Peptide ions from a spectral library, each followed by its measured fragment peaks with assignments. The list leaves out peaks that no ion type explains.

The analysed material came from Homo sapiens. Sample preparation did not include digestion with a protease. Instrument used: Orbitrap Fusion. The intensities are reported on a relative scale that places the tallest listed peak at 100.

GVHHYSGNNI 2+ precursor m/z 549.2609
1097.528 <100> [p] / 966.428 <11> [b9] / 852.384 <6> [b8] /
738.340 <1> [b7] / 681.317 <1> [b6] / 594.285 <3> [b5] /
566.290 <1> [a5] / 540.263 <2> [p-H2O^2] / 475.205 <1> [b9-NH3^2] /
431.220 <2> [b4] / 403.224 <2> [a4] / 294.159 <3> [b3] /
276.148 <1> [b3-H2O] / 136.077 <1> [imm. Y] / 129.103 <2> [a2] /
110.072 <3> [imm. H] / 87.056 <2> [imm. N] / 86.097 <7> [imm. L/I]
Reliability: 0.99

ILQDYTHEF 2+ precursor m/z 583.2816
1165.555 <100> [p] / 1052.468 <11> [y8] / 1000.478 <2> [b8] /
939.384 <38> [y7] / 922.359 <11> [y7-NH3] / 921.374 <9> [y7-H2O] /
811.326 <13> [y6] / 696.299 <4> [y5] / 533.236 <4> [y4] /
517.204 <1> [int(DYTH)] / 432.188 <6> [y3] / 368.156 <1> [int(THE)] /
355.234 <3> [b3] / 277.119 <2> [y2-H2O] / 267.109 <3> [int(HE)] /
244.093 <1> [int(QD)] / 242.150 <1> [int(LQ)] / 239.114 <3> [int(TH)] /
227.176 <8> [b2] / 199.181 <13> [a2] / 166.086 <1> [y1] /
136.076 <6> [imm. Y] / 120.081 <1> [imm. F] / 110.071 <6> [imm. H] /
101.071 <2> [imm. Q] / 86.096 <16> [imm. L/I] / 84.043 <1> [imm. E-H2O]
Reliability: 0.99

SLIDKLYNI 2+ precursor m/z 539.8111
1078.617 <100> [p] / 947.518 <10> [b8] / 930.494 <1> [b8-NH3] /
878.497 <79> [y7] / 861.470 <4> [y7-NH3] / 833.474 <16> [b7] /
765.413 <29> [y6] / 748.391 <7> [y6-NH3] / 747.404 <4> [y6-H2O] /
670.414 <6> [b6] / 652.402 <2> [b6-H2O] / 650.387 <4> [y5] /
633.360 <5> [y5-NH3] / 531.300 <5> [p-NH3^2] / 530.807 <2> [p-H2O^2] /
522.293 <2> [y4] / 520.276 <4> [int(DKLY)] / 474.265 <3> [b8^2] /
470.297 <10> [int(LIDK)] / 429.234 <2> [b4] / 409.208 <4> [y3] /
357.214 <6> [int(IDK)] / 314.208 <5> [b3] / 278.114 <2> [int(YN)] /
246.145 <8> [y2] / 229.118 <4> [y2-NH3] / 227.176 <2> [int(LI)] /
201.123 <29> [b2] / 199.181 <4> [int(LI-CO)] / 173.128 <59> [a2] /
136.076 <5> [imm. Y] / 132.102 <7> [y1] / 87.055 <5> [imm. N] /
86.097 <52> [imm. L/I] / 84.081 <6> [imm. K-NH3]
Reliability: 0.99

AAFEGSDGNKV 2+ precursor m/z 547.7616
1094.512 <100> [p] / 977.437 <9> [b10] / 952.435 <38> [y9] /
849.334 <1> [b9] / 805.367 <19> [y8] / 788.347 <1> [y8-NH3] /
787.356 <5> [y8-H2O] / 676.325 <27> [y7] / 659.301 <2> [y7-NH3] /
619.304 <2> [y6] / 538.756 <3> [p-H2O^2] / 532.273 <2> [y5] /
480.707 <1> [b10-NH3^2] / 419.193 <4> [b4] / 417.247 <3> [y4] /
290.151 <4> [b3] / 277.119 <6> [int(FE)] / 249.124 <5> [int(FE-CO)] /
246.181 <2> [y2] / 143.081 <5> [b2] / 120.081 <36> [imm. F] /
118.086 <2> [y1] / 115.087 <7> [a2] / 84.081 <3> [imm. K-NH3]
Reliability: 0.99

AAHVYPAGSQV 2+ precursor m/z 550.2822
1099.562 <100> [p] / 982.481 <41> [b10] / 964.472 <35> [b10-H2O] /
854.422 <25> [b9] / 836.411 <11> [b9-H2O] / 767.393 <18> [b8] /
710.365 <10> [b7] / 558.292 <6> [y6] / 542.277 <33> [b5] /
514.279 <4> [a5] / 418.710 <5> [b9-H2O^2] / 384.198 <6> [b8^2] /
379.212 <17> [b4] / 351.217 <3> [a4] / 320.169 <4> [b6^2] /
280.143 <19> [b3] / 262.132 <4> [b3-H2O] / 229.120 <7> [y2-NH3] /
228.135 <5> [y2-H2O] / 136.076 <7> [imm. Y] / 118.087 <5> [y1] /
110.072 <12> [imm. H] / 101.071 <8> [imm. Q] / 84.045 <11> [imm. Q-NH3]
Reliability: 0.99